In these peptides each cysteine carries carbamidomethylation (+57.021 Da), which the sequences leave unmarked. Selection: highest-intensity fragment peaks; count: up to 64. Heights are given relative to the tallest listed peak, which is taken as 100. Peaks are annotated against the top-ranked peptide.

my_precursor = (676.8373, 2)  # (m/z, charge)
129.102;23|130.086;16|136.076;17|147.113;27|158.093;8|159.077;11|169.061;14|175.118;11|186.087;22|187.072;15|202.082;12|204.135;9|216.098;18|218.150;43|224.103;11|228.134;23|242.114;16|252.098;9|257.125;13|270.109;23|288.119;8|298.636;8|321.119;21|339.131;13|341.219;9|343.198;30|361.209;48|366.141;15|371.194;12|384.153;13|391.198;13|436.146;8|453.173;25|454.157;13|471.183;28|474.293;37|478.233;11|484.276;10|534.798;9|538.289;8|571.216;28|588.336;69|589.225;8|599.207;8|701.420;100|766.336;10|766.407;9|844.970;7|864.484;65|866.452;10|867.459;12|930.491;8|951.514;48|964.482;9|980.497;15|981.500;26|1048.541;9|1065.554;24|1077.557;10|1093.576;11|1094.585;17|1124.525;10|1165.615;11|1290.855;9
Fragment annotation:
y1 +K: 147.113
y2 +A: 218.150
y3 +E(+14.02): 361.209
y4 +I: 474.293
y5 +N: 588.336
y6 +L: 701.420
y7 +Y: 864.484
y8 +S: 951.514
y9 +N: 1065.554
b2 +EG: 187.072
b3 +T: 288.119
y1-H2O: 129.102
y1-NH3: 130.086
y3-H2O: 343.198
y9-NH3: 1048.541
b2-H2O: 169.061
b3-H2O: 270.109
b4-H2O: 384.153
b5-H2O: 471.183
a2: 159.077
internal NS: 202.082
internal TN: 216.098
internal LN: 228.134
internal LNI: 341.219
internal NIE(+14.02): 371.194
internal YLN: 391.198
internal NSYL: 478.233
internal LNIE(+14.02): 484.276
imm(Y): 136.076
First choice: EGTNSYLNIE(+14.02)AK
Assignment confidence: 90%
Modifications: methylation on E10
Chemical formula: C58H93N15O22
Calculated monoisotopic mass: 1351.6620 Da
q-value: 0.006
Source protein: Candidate beta-1,3-glucanase Glycoside hydrolase family 16 (Fjoh_4177, A5FC91)
Taxon: Flavobacterium johnsoniae
Observed mass: 1351.660 Da

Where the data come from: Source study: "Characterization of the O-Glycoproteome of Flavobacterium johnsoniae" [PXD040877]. The specimen is from Flavobacterium johnsoniae UW101. Experimental condition: strain: UW101; extract: SDS-PAGE gel bands, trypsin digest. Digestion: trypsin. Note that the instrument was Orbitrap Fusion Lumos.